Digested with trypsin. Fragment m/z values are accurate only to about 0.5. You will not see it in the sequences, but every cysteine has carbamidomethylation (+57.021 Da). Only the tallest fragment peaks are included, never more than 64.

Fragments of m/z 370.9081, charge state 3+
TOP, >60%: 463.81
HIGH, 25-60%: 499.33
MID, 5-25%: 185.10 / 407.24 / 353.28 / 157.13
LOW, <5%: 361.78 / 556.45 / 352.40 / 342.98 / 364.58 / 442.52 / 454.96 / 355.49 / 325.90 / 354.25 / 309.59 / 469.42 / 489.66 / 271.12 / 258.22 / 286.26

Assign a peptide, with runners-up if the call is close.
IAIELHLK(+8.01)R(+10.01)
Probability correct: 0.99

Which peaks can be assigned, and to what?
157.13 [a2], 185.10 [y1 or b2], 342.98 [y5^2+], 407.24 [y6^2+], 463.81 [y7^2+ or b8^2+], 499.33 [y8^2+]

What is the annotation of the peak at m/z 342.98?
Assignment for m/z 342.98: y5^2+, i.e. the last 5 residues (LHLKR), charge 2+.

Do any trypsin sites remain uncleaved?
None.

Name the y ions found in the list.
y5, y6 and y8.

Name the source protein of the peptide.
Lysine--tRNA ligase (lysS, Q53638), residues 230 to 238 (shared; other genes: 2).